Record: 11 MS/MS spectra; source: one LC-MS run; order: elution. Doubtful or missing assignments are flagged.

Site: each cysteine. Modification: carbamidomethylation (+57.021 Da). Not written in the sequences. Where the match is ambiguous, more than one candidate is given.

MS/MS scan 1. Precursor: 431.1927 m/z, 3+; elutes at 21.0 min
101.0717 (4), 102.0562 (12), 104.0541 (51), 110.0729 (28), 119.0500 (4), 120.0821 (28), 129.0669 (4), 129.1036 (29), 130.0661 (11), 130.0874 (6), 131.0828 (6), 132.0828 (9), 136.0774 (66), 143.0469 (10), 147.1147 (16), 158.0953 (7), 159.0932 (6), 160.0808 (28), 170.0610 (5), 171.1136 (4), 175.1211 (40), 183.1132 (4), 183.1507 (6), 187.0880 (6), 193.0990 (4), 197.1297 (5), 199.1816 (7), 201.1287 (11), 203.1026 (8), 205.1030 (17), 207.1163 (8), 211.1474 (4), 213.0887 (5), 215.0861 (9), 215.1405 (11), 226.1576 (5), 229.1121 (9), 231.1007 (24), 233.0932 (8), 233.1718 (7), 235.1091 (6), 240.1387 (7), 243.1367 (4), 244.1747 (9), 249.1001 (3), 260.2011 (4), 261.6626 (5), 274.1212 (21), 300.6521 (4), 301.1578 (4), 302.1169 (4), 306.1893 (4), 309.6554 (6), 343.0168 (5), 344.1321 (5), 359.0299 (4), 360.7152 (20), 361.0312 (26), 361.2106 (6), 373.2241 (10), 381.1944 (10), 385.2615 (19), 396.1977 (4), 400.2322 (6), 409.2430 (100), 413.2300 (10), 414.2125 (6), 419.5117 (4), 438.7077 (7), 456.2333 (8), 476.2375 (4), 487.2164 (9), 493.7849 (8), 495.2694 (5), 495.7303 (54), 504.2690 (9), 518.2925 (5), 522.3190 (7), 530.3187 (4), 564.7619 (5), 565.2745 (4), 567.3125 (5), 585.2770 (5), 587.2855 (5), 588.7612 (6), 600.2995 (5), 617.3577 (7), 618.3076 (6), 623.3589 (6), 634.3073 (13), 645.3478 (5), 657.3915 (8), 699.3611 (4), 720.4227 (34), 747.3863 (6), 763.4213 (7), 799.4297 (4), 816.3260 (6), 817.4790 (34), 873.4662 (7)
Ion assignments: y7++ (495.7303), y1+ (175.1211), a2+ (274.1212), immonium E (102.0562), y5++ (381.1944), y7-NH3++ (487.2164), y6++ (438.7077), y1-NH3+ (158.0953), immonium W (159.0932), y8++ (588.7612), b6+ (816.3260), y3+ (476.2375), b2+ (302.1169)
Proposed sequence: DWNDREWDR
Probability correct: 90%

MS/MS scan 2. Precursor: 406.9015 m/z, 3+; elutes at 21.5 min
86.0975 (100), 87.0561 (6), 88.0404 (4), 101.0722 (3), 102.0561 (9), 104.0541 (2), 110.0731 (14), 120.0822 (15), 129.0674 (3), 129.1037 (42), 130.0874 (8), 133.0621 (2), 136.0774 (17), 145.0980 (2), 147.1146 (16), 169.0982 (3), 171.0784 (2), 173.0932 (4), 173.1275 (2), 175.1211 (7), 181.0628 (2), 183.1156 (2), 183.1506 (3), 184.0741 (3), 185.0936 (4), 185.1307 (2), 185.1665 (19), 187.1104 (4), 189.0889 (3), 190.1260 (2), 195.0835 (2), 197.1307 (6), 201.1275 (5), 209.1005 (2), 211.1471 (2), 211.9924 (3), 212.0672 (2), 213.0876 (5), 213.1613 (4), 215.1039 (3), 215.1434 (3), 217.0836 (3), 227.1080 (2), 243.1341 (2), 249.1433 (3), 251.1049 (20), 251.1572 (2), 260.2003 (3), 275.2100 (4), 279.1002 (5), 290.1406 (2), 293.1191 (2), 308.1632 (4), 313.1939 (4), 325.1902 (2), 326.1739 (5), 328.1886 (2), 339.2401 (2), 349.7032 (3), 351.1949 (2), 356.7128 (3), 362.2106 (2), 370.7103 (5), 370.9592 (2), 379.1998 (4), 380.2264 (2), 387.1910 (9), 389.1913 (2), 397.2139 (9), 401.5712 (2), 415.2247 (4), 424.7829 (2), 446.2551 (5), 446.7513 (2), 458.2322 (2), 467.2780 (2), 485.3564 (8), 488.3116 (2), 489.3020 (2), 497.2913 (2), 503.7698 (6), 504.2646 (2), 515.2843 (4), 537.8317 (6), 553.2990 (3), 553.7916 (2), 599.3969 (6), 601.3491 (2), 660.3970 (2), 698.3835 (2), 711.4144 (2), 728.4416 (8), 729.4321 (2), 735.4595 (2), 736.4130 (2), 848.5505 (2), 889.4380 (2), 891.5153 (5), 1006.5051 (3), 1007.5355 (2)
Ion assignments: immonium L/I (86.0975), y1-H2O+ (129.1037), a2+ (185.1665), immonium Y (136.0774), y1+ (147.1146), immonium E (102.0561), y6+ (728.4416), y1-NH3+ (130.0874), y4+ (485.3564), immonium N (87.0561), y8++ (503.7698), y5+ (599.3969), y7+ (891.5153), y7++ (446.2551), b2+ (213.1613), y2+ (275.2100), immonium D (88.0404), y9++ (553.2990), b3+ (328.1886), PLK internal (339.2401), NPL internal (325.1902), y6-NH3+ (711.4144)
Proposed sequence: IVDYENPLKK
Probability correct: 98%

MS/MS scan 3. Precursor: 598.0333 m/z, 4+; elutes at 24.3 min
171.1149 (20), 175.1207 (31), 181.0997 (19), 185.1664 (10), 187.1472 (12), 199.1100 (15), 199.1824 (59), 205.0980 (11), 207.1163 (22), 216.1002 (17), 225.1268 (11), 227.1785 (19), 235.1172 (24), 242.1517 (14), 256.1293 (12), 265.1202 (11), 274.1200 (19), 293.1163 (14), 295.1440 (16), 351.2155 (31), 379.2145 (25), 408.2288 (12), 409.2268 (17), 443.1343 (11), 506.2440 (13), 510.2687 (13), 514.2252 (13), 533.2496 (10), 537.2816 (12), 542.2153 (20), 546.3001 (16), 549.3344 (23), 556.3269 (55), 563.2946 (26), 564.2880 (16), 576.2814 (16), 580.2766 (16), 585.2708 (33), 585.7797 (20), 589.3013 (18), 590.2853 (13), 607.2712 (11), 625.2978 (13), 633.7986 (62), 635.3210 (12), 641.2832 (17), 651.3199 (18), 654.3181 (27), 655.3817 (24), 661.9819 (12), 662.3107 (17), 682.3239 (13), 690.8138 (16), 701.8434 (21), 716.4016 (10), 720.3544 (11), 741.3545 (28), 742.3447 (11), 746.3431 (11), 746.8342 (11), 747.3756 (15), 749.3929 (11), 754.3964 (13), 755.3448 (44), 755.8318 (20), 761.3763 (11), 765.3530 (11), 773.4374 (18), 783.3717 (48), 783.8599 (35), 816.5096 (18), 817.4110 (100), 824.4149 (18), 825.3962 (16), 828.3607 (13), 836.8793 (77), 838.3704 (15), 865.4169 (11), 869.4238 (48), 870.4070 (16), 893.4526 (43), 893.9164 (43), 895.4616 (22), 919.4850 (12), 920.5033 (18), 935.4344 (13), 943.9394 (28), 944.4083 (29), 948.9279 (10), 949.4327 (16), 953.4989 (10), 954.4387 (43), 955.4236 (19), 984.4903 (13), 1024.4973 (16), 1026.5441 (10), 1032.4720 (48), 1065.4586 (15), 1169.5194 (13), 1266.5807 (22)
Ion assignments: y13++ (836.8793), y10++ (633.7986), y8+ (1032.4720), y7+ (869.4238), y12++ (755.3448), y9++ (585.2708), y1+ (175.1207), y15++ (943.9394), y6+ (741.3545), y5+ (654.3181), y10+ (1266.5807), b3-H2O+ (274.1200), y16+++ isotope (662.3107), y11++ (690.8138), y13-NH3++ (828.3607), y9+ (1169.5194), y15-NH3++ (935.4344), GPT internal (256.1293), y16+++ (661.9819), y12-H2O++ (746.3431), y12-NH3++ (746.8342)
Proposed sequence: GSFGGPTLYENPHYQSPNMHR
Probability correct: 99%

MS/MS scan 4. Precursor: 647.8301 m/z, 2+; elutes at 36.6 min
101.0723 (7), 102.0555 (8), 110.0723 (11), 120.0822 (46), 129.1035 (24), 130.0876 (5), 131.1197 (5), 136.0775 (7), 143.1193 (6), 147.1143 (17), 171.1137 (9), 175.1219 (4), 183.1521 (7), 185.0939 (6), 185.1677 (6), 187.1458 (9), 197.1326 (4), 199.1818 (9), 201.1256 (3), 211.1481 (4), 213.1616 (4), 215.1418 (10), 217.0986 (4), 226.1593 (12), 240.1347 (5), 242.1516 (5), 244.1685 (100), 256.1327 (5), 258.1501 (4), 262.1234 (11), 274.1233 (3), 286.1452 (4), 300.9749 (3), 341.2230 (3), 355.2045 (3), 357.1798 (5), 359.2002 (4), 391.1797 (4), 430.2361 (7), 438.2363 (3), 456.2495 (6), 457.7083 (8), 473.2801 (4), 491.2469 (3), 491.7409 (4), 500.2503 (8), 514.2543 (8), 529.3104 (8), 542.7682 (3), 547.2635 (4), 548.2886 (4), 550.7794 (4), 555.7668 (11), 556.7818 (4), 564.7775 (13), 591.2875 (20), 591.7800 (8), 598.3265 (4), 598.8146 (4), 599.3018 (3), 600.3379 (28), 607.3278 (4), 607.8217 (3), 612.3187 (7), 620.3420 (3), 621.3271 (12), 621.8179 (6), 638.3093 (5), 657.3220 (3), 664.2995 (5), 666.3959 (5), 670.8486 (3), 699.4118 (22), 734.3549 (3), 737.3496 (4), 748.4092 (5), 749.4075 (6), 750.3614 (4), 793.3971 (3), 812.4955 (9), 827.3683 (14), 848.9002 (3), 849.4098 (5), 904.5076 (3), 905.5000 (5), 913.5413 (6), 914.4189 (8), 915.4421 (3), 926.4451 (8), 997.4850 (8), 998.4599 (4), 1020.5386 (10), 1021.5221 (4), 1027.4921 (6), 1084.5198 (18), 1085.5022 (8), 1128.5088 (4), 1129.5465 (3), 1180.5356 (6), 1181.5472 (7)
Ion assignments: y1-H2O+ (129.1035), y10++ (591.2875), y9+ (1084.5198), y1+ (147.1143), y6+ (827.3683), y7+ (926.4451), immonium E (102.0555), y8+ (997.4850), immonium Y (136.0775), a2+ (183.1521), y10+ (1181.5472), y5+ (664.2995), y1-NH3+ (130.0876), b2+ (211.1481), y3+ (391.1797), y9++ (542.7682)
Proposed sequence: LPSAVYCIEDK
Probability correct: 90%

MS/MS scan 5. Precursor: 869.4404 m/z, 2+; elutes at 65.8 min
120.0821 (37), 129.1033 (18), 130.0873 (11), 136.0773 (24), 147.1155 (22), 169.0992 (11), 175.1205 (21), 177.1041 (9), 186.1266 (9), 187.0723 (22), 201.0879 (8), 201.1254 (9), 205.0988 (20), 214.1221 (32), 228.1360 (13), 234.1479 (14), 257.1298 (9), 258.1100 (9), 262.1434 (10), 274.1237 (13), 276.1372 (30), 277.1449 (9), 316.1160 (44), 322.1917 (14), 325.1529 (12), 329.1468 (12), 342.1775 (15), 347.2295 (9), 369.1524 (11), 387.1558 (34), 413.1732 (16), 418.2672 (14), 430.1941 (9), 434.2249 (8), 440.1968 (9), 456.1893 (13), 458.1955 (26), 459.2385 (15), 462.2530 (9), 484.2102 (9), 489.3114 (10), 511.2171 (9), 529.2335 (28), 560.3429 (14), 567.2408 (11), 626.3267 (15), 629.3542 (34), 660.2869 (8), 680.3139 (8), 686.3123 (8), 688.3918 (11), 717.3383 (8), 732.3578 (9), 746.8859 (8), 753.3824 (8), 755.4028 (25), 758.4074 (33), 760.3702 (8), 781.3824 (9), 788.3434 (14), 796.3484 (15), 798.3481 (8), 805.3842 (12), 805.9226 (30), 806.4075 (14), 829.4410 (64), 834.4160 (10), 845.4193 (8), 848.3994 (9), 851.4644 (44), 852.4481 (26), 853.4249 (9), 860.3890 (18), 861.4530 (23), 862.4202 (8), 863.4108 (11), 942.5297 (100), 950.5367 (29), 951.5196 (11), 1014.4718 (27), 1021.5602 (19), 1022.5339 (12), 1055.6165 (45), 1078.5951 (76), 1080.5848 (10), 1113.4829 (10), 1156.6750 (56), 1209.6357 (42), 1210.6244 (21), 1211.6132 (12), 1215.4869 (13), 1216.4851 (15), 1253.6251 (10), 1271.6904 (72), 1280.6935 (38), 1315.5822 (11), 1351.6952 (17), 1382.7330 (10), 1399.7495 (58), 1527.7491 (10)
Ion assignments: y11+ (1078.5951), b3+ (316.1160), y8+ (851.4644), y12+ (1209.6357), y13+ (1280.6935), b4+ (387.1558), y9+ (950.5367), b6+ (529.2335), b5+ (458.1955), immonium Y (136.0773), y1+ (147.1155), b2+ (187.0723), y10+ (1021.5602), y1-H2O+ (129.1033), y14+ (1351.6952), QAAA internal (342.1775), y4+ (418.2672), b9+ (788.3434), y6+ (560.3429), y2+ (234.1479), GAV internal (228.1360), AAM internal (274.1237), y1-NH3+ (130.0873), y7+ (688.3918), y5+ (489.3114), y3+ (347.2295), a5+ (430.1941), b6-H2O+ (511.2171)
Proposed sequence: ADEAAAMGAVYQAAALSK
Probability correct: 99%

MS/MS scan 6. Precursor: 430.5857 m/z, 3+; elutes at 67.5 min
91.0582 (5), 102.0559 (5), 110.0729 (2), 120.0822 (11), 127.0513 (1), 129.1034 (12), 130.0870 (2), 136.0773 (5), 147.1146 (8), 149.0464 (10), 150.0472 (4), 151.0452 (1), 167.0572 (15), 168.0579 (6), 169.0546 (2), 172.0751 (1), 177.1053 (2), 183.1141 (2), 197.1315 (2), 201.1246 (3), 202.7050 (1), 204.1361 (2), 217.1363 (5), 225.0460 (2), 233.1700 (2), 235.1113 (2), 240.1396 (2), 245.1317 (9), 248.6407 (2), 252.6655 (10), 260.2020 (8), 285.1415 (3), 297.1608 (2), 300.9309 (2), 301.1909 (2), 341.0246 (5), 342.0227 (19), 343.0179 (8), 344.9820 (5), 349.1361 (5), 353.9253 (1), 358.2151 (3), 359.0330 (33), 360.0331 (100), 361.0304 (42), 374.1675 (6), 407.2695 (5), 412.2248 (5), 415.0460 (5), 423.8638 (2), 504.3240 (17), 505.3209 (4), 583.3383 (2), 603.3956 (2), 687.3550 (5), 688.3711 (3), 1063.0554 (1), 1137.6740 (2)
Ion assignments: y4+ (504.3240), y1-H2O+ (129.1034), immonium F (120.0822), y4++ (252.6655), y1+ (147.1146), y2+ (260.2020), b6+ (687.3550), immonium E (102.0559), y3+ (407.2695), y1-NH3+ (130.0870), y5+ (603.3956), b3-NH3+ (297.1608), y3++ (204.1361)
Proposed sequence: NAKPFEVPFLK
Probability correct: 99%

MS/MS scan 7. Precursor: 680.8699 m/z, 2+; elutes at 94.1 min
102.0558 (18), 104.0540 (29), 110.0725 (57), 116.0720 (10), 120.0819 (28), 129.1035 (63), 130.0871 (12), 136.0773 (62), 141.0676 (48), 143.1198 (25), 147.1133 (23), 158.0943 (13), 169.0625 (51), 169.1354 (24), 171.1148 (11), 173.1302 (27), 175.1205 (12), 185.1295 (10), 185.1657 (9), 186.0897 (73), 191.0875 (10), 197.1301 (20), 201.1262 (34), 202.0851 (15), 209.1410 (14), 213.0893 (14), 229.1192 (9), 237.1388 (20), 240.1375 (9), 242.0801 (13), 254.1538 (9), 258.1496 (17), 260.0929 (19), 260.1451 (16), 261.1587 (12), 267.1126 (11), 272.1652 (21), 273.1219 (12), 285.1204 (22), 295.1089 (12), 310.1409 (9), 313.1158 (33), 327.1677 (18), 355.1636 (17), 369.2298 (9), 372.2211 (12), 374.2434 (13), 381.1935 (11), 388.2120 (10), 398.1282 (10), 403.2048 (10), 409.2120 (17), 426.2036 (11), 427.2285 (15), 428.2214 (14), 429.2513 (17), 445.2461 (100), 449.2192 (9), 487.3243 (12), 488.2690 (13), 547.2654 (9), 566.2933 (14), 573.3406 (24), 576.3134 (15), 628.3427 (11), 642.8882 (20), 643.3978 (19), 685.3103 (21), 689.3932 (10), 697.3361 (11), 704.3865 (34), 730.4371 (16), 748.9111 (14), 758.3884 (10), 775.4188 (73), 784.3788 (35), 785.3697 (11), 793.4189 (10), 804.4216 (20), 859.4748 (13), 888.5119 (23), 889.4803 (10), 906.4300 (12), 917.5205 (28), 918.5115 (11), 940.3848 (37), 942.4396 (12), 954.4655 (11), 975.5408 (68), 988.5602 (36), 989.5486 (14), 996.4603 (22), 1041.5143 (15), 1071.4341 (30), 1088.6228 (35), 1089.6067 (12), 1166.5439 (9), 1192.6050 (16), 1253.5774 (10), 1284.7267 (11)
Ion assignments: y1-H2O+ (129.1035), y9+ (988.5602), immonium F (120.0819), y8+ (917.5205), y1+ (147.1133), y7+ (804.4216), b3+ (260.0929), y4+ (429.2513), y2-NH3+ (258.1496), b4-H2O+ (355.1636), y5+ (576.3134), b3-H2O+ (242.0801), y1-NH3+ (130.0871), y3+ (372.2211), b5-H2O+ (426.2036), y6+ (689.3932)
Proposed sequence: DGSIALDIFGPQK
Probability correct: 90%

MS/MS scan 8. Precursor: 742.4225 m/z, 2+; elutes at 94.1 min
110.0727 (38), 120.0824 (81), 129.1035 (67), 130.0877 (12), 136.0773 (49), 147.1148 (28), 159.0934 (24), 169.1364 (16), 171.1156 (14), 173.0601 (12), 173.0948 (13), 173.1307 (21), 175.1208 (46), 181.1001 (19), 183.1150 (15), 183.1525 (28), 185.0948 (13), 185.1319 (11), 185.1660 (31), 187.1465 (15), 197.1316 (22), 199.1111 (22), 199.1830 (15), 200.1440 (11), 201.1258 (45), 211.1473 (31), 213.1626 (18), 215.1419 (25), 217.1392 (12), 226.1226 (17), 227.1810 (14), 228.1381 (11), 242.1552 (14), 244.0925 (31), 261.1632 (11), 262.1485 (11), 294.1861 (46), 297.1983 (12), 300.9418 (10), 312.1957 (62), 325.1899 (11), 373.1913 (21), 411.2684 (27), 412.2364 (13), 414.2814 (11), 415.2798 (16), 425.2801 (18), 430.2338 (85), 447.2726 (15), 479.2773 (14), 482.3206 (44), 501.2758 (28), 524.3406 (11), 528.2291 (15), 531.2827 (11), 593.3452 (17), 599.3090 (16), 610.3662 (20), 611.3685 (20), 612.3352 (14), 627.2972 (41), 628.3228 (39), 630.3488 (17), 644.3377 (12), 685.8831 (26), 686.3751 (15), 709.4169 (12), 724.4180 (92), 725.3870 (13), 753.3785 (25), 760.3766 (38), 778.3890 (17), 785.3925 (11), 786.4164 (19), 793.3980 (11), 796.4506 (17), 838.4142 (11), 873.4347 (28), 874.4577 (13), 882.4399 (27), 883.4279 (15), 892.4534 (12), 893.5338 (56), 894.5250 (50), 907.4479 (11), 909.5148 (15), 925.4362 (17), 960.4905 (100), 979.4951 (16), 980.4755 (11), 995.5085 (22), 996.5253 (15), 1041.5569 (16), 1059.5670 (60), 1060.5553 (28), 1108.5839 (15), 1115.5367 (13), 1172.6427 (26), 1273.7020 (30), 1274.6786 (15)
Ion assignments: y9+ (960.4905), y4+ (430.2338), y1-H2O+ (129.1035), b3+ (312.1957), y10+ (1059.5670), b3-H2O+ (294.1861), y7+ (760.3766), b2+ (211.1473), y12+ (1273.7020), a2+ (183.1525), y5+ (501.2758), y1+ (147.1148), PTLV internal (411.2684), y11+ (1172.6427), y13++ (685.8831), b4+ (425.2801), y10-H2O+ (1041.5569), y1-NH3+ (130.0877), b5+ (524.3406)
Proposed sequence: IPTLVSIMQAPADK
Probability correct: 99%

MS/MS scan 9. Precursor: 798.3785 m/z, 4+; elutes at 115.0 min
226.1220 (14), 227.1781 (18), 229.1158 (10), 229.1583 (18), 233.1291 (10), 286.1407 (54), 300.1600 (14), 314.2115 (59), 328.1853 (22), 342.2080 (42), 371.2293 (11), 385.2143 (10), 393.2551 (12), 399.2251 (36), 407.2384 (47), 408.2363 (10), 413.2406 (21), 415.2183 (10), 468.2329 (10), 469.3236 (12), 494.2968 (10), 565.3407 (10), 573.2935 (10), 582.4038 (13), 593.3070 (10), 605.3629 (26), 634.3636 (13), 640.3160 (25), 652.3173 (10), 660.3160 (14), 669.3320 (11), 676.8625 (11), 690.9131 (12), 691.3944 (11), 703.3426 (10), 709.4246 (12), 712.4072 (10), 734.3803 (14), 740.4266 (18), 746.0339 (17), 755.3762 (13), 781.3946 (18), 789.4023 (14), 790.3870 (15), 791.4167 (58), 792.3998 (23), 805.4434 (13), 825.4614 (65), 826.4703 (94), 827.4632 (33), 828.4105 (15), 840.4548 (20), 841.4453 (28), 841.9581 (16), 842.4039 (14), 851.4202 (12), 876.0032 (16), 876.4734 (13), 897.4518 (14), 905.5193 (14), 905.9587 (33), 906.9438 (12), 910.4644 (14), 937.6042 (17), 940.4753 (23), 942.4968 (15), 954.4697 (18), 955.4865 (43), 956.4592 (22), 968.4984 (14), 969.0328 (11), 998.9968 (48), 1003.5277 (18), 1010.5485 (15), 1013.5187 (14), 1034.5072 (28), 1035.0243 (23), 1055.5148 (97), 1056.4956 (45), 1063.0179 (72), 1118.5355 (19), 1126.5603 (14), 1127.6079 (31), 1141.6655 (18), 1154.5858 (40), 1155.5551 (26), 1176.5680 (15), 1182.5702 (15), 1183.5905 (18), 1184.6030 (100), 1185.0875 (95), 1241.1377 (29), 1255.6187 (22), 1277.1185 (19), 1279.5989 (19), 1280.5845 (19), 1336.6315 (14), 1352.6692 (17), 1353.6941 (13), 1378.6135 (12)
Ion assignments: y6+ (791.4167), y11++ (640.3160), y11+ (1279.5989), y7+ (954.4697), y10+ (1182.5702), y12-NH3++ (660.3160), b3-H2O+ (226.1220), y12+ (1336.6315), b13++ (652.3173), y4+ (593.3070)
Proposed sequence: VSGFDALSNGAHFICNYGPGGNYPTWPYK as its M+1 isotope
Probability correct: 40%
Other possibilities: VSGFDALSN[Deamidated]GAHFICNYGPGGNYPTWPYK (confidence 35%); VSGFDALSNGAHFICN[Deamidated]YGPGGNYPTWPYK (confidence 10%)
Deamidation and a 13C precursor both add about 1 Da.

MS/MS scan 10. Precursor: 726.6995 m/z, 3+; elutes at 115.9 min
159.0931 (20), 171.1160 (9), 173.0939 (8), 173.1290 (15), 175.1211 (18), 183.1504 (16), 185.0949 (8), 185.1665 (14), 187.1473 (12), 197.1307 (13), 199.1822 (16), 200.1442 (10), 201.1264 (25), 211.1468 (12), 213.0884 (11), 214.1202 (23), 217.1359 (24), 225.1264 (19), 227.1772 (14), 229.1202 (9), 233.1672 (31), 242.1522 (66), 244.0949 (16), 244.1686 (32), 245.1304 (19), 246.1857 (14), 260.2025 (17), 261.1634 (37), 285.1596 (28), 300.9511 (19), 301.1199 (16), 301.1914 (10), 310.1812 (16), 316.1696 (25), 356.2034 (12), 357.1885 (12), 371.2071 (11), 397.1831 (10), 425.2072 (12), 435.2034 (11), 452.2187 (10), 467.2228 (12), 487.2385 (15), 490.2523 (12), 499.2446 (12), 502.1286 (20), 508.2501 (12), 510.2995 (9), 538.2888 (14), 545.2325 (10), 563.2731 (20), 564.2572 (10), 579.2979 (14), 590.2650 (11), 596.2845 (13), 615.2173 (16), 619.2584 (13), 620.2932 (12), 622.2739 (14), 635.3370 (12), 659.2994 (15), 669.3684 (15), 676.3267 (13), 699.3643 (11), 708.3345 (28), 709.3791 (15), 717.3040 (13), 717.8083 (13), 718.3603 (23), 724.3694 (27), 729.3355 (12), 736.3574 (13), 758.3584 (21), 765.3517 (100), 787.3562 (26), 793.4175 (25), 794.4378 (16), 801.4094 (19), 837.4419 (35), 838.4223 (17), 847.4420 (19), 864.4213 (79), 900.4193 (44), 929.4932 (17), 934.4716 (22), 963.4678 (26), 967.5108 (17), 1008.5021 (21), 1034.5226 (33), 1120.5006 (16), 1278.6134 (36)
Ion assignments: y7+ (765.3517), y8+ (864.4213), b9+ (900.4193), y10+ (1034.5226), y6+ (708.3345), b3+ (285.1596), b8+ (787.3562), y9+ (963.4678), PFA internal (316.1696), b2+ (214.1202), b5+ (487.2385), b7+ (659.2994), y2+ (246.1857), y4+ (490.2523)
Proposed sequence: VNAAMN[Deamidated]GQLPFAVVGSMDEVK
Probability correct: 85%

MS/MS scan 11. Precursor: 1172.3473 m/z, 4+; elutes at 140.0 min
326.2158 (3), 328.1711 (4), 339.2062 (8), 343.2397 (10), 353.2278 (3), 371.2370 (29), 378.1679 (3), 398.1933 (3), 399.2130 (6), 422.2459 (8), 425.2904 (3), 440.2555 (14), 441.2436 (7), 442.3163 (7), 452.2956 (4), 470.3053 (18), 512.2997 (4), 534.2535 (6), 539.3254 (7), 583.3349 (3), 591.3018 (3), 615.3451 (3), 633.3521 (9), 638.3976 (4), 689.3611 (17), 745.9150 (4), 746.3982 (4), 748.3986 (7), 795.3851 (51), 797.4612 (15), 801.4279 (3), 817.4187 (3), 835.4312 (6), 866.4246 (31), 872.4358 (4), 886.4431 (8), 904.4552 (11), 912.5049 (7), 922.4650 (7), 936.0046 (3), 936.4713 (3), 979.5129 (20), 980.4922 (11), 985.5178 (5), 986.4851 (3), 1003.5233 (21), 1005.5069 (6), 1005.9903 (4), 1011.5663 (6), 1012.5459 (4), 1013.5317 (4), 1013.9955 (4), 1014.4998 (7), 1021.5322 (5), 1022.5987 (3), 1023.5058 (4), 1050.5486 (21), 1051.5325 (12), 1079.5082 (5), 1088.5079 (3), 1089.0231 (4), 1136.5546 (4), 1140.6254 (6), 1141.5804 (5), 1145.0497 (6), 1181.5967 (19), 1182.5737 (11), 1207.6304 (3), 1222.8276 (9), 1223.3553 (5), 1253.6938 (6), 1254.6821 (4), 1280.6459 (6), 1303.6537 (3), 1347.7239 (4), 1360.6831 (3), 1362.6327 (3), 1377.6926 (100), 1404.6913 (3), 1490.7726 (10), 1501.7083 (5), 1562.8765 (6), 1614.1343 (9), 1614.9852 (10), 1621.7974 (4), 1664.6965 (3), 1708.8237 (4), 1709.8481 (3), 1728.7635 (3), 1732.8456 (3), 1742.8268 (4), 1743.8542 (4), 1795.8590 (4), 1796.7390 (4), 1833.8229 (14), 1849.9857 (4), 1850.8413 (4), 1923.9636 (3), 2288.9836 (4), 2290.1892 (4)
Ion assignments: none
Proposed sequence: no reliable match

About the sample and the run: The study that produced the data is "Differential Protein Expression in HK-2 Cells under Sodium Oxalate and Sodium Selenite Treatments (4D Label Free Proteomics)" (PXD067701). The material is from Homo sapiens. Sample details: strain: HK-2; material: cells. The digest was prepared with trypsin. MS2 spectra: HCD, acquired on Q Exactive.